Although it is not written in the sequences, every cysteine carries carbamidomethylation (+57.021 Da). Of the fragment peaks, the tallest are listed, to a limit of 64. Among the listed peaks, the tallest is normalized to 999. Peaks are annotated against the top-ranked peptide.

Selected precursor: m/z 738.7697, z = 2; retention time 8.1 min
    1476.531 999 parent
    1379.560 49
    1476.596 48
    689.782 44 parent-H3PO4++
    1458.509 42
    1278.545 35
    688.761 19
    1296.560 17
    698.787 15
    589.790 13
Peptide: SRGEY[+79.9663]RDY[+79.9663]DR [very weak, 30%]; alternatively S[+79.9663]RGEYRDY[+79.9663]DR [very weak, 15%]; alternatively S[+79.9663]RGEY[+79.9663]RDYDR [very weak, 10%]

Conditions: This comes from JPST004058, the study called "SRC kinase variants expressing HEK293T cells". Species: Homo sapiens. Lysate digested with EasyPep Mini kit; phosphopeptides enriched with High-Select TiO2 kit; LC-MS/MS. Sample conditions: strain: HEK293T; material: cell lysate; extract: TiO2 phosphopeptide enrichment. Proteins were digested with trypsin.